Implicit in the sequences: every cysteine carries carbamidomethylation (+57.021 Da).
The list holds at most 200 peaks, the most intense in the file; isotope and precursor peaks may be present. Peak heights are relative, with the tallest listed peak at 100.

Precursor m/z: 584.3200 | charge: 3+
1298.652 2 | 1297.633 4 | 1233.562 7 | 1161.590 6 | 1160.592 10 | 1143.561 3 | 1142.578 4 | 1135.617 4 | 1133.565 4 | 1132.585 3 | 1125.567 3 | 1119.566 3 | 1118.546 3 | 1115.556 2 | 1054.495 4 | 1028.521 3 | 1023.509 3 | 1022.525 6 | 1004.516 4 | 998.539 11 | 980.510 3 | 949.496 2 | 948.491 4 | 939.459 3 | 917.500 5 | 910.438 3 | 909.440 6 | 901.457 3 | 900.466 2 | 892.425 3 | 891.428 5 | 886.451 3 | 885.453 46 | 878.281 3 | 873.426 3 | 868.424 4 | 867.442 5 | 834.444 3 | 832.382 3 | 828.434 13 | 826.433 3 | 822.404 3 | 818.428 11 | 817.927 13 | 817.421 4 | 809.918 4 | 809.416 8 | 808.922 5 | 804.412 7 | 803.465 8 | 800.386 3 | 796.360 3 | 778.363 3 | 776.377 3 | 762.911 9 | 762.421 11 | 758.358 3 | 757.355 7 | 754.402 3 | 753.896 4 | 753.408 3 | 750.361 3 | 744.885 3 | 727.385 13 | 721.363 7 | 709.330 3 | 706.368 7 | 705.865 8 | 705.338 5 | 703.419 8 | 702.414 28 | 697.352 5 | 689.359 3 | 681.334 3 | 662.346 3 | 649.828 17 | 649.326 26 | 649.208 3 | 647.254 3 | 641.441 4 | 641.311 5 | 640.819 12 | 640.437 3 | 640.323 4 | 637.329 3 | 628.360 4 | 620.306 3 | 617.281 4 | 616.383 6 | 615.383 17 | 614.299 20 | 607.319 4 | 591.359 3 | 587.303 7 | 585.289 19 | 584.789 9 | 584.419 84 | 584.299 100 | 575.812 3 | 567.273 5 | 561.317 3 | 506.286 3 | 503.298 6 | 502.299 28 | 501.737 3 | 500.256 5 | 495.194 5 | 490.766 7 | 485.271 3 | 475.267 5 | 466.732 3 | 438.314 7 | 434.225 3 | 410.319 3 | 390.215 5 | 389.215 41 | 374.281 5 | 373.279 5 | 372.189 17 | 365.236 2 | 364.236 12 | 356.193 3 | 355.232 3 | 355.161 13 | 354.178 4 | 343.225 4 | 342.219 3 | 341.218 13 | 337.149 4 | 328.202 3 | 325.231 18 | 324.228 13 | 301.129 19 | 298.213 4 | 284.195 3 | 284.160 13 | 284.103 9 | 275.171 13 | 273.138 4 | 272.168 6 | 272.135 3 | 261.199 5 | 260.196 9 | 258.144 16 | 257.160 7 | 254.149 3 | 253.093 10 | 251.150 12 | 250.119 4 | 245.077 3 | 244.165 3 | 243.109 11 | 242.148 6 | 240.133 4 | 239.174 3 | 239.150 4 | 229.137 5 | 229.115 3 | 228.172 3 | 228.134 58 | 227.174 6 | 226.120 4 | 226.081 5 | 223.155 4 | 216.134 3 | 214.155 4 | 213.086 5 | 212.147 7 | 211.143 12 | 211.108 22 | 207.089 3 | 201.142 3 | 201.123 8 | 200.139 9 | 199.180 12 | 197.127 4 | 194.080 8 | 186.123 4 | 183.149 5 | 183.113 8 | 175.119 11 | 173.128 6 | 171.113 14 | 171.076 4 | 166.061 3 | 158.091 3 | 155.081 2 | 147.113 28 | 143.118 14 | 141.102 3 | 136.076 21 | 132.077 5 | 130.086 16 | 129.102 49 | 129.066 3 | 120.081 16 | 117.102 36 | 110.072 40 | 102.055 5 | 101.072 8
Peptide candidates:
  VQLLHS[Formyl]QNTSLINQK: very likely, 85%
Calculated monoisotopic mass: 1749.9373 Da
Explained intensity: 39%
Measured neutral mass: 1749.938 Da
Residues whose order the peaks leave open: S6-Q7
Fragment matches: 101.072: imm. Q, 110.072: imm. H, 129.102: y1-H2O, 130.086: y1-NH3, 147.113: y1, 200.139: a2, 201.142: a2 iso1, 211.108: b2-NH3, 228.134: b2, 229.137: b2 iso1, 257.160: y2-H2O, 258.144: y2-NH3, 275.171: y2, 341.218: b3, 342.219: b3 iso1, 355.232: QLL internal, 356.193: INQ internal, 364.236: LLH internal, 365.236: LLH internal iso1, 372.189: y3-NH3, 389.215: y3, 390.215: y3 iso1, 485.271: y4-NH3, 495.194: HS[Formyl]QN internal, 502.299: y4, 503.298: y4 iso1, 591.359: b5, 615.383: y5, 616.383: y5 iso1, 640.323: y11-H2O^2, 640.819: y11-NH3^2, 649.326: y11^2, 649.828: y11^2 iso1, 689.359: b6-NH3, 697.352: y12-NH3^2, 702.414: y6, 703.419: y6 iso1, 705.865: y12^2, 706.368: y12^2 iso1, 753.408: y13-H2O^2, 753.896: y13-NH3^2, 754.402: y13-NH3^2 iso1, 762.421: y13^2, 803.465: y7, 817.421: b7-NH3, 817.927: y14-NH3^2, 818.428: y14-NH3^2 iso1, 826.433: y14^2, 834.444: b7, 917.500: y8, 948.491: b8, 949.496: b8 iso1, 1118.546: b10-H2O, 1142.578: y10-H2O, 1143.561: y10-NH3, 1160.592: y10, 1161.590: y10 iso1

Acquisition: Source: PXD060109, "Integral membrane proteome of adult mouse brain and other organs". organism=Mus musculus. Sample conditions: genotype: wild type; material: heart; extract: integral membrane fraction (carbonate-extracted); time: adult. The peptides come from proteins digested with trypsin.